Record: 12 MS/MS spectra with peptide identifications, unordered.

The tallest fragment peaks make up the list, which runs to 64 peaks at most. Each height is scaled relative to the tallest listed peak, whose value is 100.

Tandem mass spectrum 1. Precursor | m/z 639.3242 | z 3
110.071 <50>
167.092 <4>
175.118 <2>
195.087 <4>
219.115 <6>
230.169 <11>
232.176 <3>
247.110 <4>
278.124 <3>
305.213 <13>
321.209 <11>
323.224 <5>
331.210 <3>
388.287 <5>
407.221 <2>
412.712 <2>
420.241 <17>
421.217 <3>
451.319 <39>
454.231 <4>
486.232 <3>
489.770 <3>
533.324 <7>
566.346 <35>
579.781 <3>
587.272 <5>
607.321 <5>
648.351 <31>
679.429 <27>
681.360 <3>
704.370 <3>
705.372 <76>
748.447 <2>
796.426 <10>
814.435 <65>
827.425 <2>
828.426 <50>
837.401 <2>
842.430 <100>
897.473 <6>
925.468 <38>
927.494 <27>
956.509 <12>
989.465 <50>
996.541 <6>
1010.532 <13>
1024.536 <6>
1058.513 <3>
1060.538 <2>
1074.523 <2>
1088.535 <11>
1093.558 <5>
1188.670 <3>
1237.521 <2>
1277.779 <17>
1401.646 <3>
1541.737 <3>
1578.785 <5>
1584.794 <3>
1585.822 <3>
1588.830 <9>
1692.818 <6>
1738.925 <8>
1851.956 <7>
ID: [+304.2071]-DIDGHM[+15.9949]VC[+45.9877]LDK[+304.2071]
Conf.: probable
Organism: Mus musculus
Peak assignments: y_1 451.319, y_2 566.346, y_3 679.429, y_4 828.426, y_5 927.494, y_6 1074.523, b_1 420.241, b_2 533.324, b_3 648.351, b_4 705.372, b_5 842.430, b_6 989.465, b_7 1088.535, b_8 1237.521, y_3-H2O^2 331.210, y_6-CH4SO 1010.532, b_5-H2O^2 412.712, b_6-CH4SO 925.468, b_6-H2O^2 486.232, b_7-CH4SO 1024.536, b_10-CH4SO 1401.646, a_5 814.435, a_7 1060.538, int GH-CO 167.092, int GH 195.087, int M[+15.9949]V-CO 219.115, int M[+15.9949]V 247.110, imm H 110.071, cleaved tag 305.213

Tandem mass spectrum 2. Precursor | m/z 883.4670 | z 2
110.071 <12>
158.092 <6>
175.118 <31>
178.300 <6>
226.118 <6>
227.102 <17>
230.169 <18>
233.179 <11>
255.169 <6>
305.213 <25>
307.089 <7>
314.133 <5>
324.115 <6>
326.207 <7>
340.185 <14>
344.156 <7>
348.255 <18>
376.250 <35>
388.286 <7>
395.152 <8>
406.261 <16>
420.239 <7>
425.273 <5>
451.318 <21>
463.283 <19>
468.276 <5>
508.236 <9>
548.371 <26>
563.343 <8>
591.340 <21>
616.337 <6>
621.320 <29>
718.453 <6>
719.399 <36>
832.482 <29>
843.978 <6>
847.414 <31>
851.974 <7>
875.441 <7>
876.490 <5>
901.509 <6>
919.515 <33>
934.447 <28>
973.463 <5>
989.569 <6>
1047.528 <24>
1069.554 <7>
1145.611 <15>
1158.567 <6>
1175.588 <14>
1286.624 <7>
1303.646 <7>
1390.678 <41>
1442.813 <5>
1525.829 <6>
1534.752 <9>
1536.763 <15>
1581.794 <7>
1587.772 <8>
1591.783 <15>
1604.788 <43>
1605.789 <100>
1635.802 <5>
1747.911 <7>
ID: [+304.2071]-ASQQLSPEILAC[+45.9877]R
Conf.: probable
Peak assignments: y_1 175.118, y_2 324.115, y_3 395.152, y_4 508.236, y_5 621.320, y_7 847.414, y_8 934.447, y_9 1047.528, y_10 1175.588, y_11 1303.646, y_12 1390.678, b_1 376.250, b_2 463.283, b_3 591.340, b_4 719.399, b_5 832.482, b_6 919.515, b_8 1145.611, b_11 1442.813, y_1-NH3 158.092, y_2-NH3 307.089, y_10-NH3 1158.567, y_11-NH3 1286.624, b_6-H2O 901.509, a_1 348.255, a_3 563.343, int PE 227.102, int SPE 314.133, int PEI 340.185, int SQQ 344.156, cleaved tag 305.213

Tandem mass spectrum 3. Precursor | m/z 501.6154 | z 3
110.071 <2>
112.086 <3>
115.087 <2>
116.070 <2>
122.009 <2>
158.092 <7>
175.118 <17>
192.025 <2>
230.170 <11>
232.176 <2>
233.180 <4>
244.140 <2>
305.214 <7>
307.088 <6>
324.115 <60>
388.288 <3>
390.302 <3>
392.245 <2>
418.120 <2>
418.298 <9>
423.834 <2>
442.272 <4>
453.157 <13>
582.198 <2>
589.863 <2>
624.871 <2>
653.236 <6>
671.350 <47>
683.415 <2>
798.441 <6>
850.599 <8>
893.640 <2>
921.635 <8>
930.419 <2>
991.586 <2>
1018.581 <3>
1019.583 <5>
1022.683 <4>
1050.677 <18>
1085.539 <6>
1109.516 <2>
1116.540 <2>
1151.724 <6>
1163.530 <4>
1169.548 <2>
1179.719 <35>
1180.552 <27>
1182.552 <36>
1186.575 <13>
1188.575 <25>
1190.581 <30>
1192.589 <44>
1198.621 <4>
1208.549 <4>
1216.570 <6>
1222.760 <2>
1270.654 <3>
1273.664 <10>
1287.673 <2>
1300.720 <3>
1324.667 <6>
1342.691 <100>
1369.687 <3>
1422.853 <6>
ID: [+304.2071]-LK[+304.2071]AEEC[+45.9877]R
Conf.: probable
Organism: Mus musculus
Peak assignments: y_1 175.118, y_2 324.115, y_3 453.157, y_4 582.198, y_5 653.236, y_6 1085.539, b_1 418.298, b_2 850.599, b_3 921.635, b_4 1050.677, b_5 1179.719, y_1-NH3 158.092, y_2-NH3 307.088, a_1 390.302, a_3 893.640, a_4 1022.683, a_5 1151.724, imm R-NH3 112.086, cleaved tag 305.214

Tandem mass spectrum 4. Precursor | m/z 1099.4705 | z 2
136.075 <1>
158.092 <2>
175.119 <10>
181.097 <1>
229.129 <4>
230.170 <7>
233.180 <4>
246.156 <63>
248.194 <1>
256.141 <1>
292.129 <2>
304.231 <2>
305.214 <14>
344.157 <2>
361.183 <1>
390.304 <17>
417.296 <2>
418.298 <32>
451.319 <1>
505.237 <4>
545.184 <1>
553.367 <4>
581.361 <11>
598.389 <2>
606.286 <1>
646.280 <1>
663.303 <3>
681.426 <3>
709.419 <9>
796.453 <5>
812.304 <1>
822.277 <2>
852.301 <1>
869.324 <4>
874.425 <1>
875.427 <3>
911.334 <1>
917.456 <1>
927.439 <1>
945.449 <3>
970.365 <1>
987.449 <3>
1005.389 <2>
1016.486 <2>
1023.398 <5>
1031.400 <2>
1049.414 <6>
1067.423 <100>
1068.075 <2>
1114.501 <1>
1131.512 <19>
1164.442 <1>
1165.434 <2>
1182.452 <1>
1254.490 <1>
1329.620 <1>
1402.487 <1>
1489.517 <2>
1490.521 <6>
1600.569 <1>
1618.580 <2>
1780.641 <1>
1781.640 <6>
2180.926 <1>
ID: [+304.2071]-LYQSC[+45.9877]ADPTGC[+45.9877]GTGSDAR
Conf.: probable
Organism: Mus musculus
Peak assignments: y_1 175.119, y_2 246.156, y_3 361.183, y_5 505.237, y_6 606.286, y_7 663.303, y_8 812.304, y_9 869.324, y_10 970.365, y_11 1067.423, y_12 1182.452, y_14 1402.487, y_15 1489.517, y_17 1780.641, b_1 418.298, b_2 581.361, b_3 709.419, b_4 796.453, b_5 945.449, b_6 1016.486, b_7 1131.512, b_9 1329.620, y_1-NH3 158.092, y_2-NH3 229.129, y_3-NH3 344.157, y_7-NH3 646.280, y_9-NH3 852.301, y_11-H2O 1049.414, y_12-H2O 1164.442, y_12-NH3 1165.434, b_5-H2O 927.439, a_1 390.304, a_2 553.367, a_3 681.426, a_5 917.456, int YQ 292.129, imm Y 136.075, cleaved tag 305.214

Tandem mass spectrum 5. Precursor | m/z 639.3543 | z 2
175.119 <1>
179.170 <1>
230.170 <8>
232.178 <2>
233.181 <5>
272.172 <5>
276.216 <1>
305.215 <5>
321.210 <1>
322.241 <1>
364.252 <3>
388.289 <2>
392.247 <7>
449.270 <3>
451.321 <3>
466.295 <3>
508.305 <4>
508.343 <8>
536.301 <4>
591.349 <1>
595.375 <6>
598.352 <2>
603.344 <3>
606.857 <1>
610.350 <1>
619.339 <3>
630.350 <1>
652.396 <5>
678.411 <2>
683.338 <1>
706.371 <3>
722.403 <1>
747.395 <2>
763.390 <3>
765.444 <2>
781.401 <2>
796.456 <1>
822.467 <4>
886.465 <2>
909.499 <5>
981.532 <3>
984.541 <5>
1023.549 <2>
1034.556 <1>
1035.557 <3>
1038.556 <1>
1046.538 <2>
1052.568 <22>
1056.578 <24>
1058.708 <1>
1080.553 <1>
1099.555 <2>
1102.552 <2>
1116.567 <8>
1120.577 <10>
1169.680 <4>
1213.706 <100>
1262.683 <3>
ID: (+304.21)-SGSM(+15.99)SGK(+304.21)
Conf.: probable
Precursor error: -0.1 ppm
Bond coverage: 6 of 6
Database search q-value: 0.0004
Organism: Mus musculus
Peak assignments: y_1 451.321, y_2 508.343, y_3 595.375, y_6 886.465, b_1 392.247, b_2 449.270, b_3 536.301, b_4 683.338, y_4-CH4SO 678.411, y_5-CH4SO 765.444, y_6-CH4SO 822.467, b_4-CH4SO 619.339, b_5-CH4SO 706.371, b_6-CH4SO 763.390, a_1 364.252, a_3 508.305, parent-H2O^2 630.350, cleaved tag 305.215

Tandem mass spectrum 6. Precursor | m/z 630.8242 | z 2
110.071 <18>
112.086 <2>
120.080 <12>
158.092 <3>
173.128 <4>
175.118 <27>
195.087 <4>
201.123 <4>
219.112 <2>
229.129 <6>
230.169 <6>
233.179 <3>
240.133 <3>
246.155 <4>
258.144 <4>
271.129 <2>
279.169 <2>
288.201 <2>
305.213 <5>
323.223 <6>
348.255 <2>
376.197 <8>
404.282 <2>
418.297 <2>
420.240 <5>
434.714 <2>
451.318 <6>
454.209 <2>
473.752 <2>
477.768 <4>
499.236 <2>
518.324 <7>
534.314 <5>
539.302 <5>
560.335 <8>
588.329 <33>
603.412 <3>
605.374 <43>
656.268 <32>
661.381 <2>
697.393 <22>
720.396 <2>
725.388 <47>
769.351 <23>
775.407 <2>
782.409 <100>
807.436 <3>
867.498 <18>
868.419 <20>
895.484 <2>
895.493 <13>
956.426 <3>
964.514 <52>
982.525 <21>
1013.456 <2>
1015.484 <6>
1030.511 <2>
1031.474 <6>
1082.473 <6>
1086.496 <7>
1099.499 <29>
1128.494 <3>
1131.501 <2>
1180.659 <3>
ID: [+304.2071]-C[+45.9877]SDIVFAR
Conf.: probable
Organism: Mus musculus
Peak assignments: y_1 175.118, y_2 246.155, y_5 605.374, y_6 720.396, y_7 807.436, b_1 454.209, b_3 656.268, b_4 769.351, b_5 868.419, b_6 1015.484, y_1-NH3 158.092, y_2-NH3 229.129, y_3-NH3 376.197, imm R-NH3 112.086, imm F 120.080, cleaved tag 305.213

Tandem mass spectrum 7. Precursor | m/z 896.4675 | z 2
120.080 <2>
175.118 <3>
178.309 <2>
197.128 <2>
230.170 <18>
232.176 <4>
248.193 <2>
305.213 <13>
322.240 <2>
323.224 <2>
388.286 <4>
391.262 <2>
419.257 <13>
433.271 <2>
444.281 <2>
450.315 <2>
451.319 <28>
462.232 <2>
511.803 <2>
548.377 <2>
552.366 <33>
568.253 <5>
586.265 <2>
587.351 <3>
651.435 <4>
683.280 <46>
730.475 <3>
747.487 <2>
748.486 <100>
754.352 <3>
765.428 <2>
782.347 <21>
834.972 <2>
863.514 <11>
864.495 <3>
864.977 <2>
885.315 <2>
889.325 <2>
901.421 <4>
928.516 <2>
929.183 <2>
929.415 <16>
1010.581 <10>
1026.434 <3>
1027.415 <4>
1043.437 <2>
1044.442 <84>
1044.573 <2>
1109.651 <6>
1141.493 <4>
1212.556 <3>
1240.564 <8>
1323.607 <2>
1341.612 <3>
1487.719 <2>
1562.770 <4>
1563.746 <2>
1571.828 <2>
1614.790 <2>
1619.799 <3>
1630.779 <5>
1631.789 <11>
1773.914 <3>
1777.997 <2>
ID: [+304.2071]-NC[+45.9877]DVFDPVTK[+304.2071]
Conf.: probable
Organism: Mus musculus
Peak assignments: y_1 451.319, y_2 552.366, y_3 651.435, y_4 748.486, y_5 863.514, y_6 1010.581, y_7 1109.651, b_1 419.257, b_2 568.253, b_3 683.280, b_4 782.347, b_5 929.415, b_6 1044.442, b_7 1141.493, b_8 1240.564, b_9 1341.612, y_4-H2O 730.475, b_6-H2O 1026.434, b_6-NH3 1027.415, b_9-H2O 1323.607, a_1 391.262, a_4 754.352, a_5 901.421, int PV 197.128, imm F 120.080, cleaved tag 305.213

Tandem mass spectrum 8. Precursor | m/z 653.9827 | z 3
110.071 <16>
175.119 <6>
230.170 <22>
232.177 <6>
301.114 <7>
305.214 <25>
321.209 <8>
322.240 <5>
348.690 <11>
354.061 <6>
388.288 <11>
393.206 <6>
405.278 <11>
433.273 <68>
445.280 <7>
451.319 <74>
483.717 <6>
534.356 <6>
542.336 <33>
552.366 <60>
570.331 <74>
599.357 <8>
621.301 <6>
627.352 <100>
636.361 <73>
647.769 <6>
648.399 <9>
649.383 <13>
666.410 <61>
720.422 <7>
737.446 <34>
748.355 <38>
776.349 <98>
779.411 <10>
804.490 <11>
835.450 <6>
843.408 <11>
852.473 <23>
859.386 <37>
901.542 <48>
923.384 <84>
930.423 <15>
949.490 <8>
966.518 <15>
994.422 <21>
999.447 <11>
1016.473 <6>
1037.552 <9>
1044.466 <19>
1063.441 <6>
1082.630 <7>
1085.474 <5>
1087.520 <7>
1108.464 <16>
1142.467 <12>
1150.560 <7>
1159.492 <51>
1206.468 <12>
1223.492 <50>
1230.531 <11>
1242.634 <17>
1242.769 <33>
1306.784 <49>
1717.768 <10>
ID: [+304.2071]-QHGC[+45.9877]M[+15.9949]ANDANTK[+304.2071]
Conf.: probable
Organism: Mus musculus
Peak assignments: y_1 451.319, y_2 552.366, y_3 666.410, y_4 737.446, y_5 852.473, y_6 966.518, y_7 1037.552, b_1 433.273, b_2 570.331, b_3 627.352, b_4 776.349, b_5 923.384, b_6 994.422, b_7 1108.464, b_8 1223.492, b_9^2 647.769, y_2-H2O 534.356, y_3-H2O 648.399, y_3-NH3 649.383, y_4-NH3 720.422, y_5-NH3 835.450, y_6-NH3 949.490, b_5-CH4SO 859.386, b_6-CH4SO 930.423, b_7-CH4SO 1044.466, b_8-CH4SO 1159.492, b_8-NH3 1206.468, b_9-CH4SO 1230.531, a_1 405.278, a_2 542.336, a_3 599.357, a_4 748.355, int AND 301.114, int GC[+45.9877]M[+15.9949] 354.061, imm H 110.071, cleaved tag 305.214

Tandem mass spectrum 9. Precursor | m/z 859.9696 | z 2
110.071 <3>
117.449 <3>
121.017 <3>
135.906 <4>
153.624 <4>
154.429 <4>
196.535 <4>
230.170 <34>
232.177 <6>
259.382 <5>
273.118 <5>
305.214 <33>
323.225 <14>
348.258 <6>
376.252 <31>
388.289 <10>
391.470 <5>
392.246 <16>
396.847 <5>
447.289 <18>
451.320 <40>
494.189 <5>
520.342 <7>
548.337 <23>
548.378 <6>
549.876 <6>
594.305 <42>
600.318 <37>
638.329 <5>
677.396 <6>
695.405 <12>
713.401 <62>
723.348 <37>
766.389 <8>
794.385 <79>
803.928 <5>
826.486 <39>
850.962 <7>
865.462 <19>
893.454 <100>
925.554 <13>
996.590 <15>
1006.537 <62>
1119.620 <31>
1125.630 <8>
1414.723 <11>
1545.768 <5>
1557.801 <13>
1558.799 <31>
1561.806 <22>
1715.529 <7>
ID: [+304.2071]-SSDEAVILC[+45.9877]K[+304.2071]
Conf.: probable
Organism: Mus musculus
Peak assignments: y_1 451.320, y_2 600.318, y_3 713.401, y_4 826.486, y_5 925.554, y_6 996.590, y_7 1125.630, b_1 392.246, b_3 594.305, b_4 723.348, b_5 794.385, b_6 893.454, b_7 1006.537, b_8 1119.620, a_5 766.389, a_6 865.462, parent-H2O^2 850.962, cleaved tag 305.214

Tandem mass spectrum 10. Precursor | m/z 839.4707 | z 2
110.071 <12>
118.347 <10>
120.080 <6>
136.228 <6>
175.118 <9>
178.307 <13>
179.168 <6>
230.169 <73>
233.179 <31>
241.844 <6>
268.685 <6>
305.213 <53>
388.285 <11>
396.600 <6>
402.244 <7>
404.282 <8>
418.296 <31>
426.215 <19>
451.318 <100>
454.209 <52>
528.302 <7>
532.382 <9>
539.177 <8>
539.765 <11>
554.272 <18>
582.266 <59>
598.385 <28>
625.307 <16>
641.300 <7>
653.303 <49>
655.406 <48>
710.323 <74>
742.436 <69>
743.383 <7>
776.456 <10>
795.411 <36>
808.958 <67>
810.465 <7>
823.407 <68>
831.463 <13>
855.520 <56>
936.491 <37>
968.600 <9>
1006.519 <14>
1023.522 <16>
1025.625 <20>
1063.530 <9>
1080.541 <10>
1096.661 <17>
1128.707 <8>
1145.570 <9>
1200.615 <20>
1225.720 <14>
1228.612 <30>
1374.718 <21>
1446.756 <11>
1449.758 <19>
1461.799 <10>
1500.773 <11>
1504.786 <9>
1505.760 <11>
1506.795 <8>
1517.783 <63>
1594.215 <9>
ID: [+304.2071]-C[+45.9877]QAGILSGFK[+304.2071]
Conf.: probable
Organism: Mus musculus
Peak assignments: y_1 451.318, y_2 598.385, y_3 655.406, y_4 742.436, y_5 855.520, y_6 968.600, y_7 1025.625, y_8 1096.661, b_1 454.209, b_2 582.266, b_3 653.303, b_4 710.323, b_5 823.407, b_6 936.491, b_7 1023.522, b_8 1080.541, a_1 426.215, a_2 554.272, a_3 625.307, a_5 795.411, imm F 120.080, cleaved tag 305.213

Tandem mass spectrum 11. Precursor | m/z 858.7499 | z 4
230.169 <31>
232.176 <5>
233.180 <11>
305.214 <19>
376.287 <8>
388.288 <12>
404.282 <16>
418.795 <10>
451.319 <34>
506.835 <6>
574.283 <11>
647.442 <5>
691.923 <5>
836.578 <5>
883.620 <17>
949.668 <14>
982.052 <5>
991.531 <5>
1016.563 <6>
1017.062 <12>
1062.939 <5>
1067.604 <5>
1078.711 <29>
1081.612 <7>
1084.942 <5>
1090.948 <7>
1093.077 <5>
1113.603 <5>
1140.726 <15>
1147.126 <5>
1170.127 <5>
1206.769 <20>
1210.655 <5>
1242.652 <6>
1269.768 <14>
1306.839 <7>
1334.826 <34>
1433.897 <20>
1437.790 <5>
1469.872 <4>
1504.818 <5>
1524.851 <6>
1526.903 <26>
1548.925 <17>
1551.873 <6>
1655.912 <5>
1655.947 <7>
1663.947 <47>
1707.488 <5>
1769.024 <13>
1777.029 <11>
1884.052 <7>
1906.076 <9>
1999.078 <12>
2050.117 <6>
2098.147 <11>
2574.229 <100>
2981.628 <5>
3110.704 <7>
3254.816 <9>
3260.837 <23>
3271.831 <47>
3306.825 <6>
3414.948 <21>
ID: (+304.21)-VK(+304.21)LEQQVDDLEGSLEQEK(+304.21)K(+304.21)
Conf.: secure
Precursor error: +1.2 ppm
Bond coverage: 18 of 18
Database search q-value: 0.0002
Peak assignments: y_1 451.319, y_2 883.620, y_3^2 506.835, y_4 1140.726, y_5 1269.768, y_6^2 691.923, y_7 1469.872, y_8 1526.903, y_9 1655.947, y_10 1769.024, y_11 1884.052, y_12 1999.078, y_13 2098.147, y_14^2 1113.603, b_1 404.282, b_2 836.578, b_2^2 418.795, b_3 949.668, b_4 1078.711, b_5 1206.769, b_6 1334.826, b_7 1433.897, b_8 1548.925, b_9 1663.947, b_10 1777.029, b_11 1906.076, b_12^2 982.052, b_13 2050.117, b_16^2 1210.655, b_18 2981.628, y_12-NH3^2 991.531, b_13-H2O^2 1016.563, b_13-NH3^2 1017.062, a_1 376.287, a_6 1306.839, cleaved tag 305.214

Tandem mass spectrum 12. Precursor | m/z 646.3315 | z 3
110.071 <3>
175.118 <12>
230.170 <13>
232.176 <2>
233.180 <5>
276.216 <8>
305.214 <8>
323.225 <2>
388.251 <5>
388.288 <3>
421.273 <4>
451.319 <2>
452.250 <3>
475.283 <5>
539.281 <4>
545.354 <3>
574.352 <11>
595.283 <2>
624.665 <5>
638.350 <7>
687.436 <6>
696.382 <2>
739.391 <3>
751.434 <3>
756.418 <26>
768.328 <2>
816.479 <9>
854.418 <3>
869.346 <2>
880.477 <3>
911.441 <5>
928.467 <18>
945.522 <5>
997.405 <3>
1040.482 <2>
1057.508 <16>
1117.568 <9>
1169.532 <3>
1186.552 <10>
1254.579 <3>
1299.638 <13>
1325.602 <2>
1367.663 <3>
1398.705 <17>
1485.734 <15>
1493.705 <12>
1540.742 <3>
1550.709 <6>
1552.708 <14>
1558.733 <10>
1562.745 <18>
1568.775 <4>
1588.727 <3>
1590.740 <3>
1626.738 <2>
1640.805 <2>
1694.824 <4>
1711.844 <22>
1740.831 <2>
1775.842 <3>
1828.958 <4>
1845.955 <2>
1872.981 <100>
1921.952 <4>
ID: [+304.2071]-M[+15.9949]SVIEEGDC[+45.9877]K[+304.2071]R
Conf.: probable
Organism: Mus musculus
Peak assignments: y_1 175.118, y_3 756.418, y_5 928.467, y_6 1057.508, y_7 1186.552, y_8 1299.638, y_9 1398.705, y_10 1485.734, b_1 452.250, b_2 539.281, b_3 638.350, b_4 751.434, b_5 880.477, y_3-NH3 739.391, y_4-NH3 854.418, y_5-NH3 911.441, y_6-NH3 1040.482, y_7-NH3 1169.532, b_2-CH4SO 475.283, b_3-CH4SO 574.352, b_4-CH4SO 687.436, b_5-CH4SO 816.479, b_6-CH4SO 945.522, b_8-CH4SO 1117.568, cleaved tag 305.214

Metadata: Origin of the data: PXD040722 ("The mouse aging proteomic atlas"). Taxon: Mus musculus. Peptides were produced with trypsin as the protease. Instrument: Orbitrap Fusion Lumos.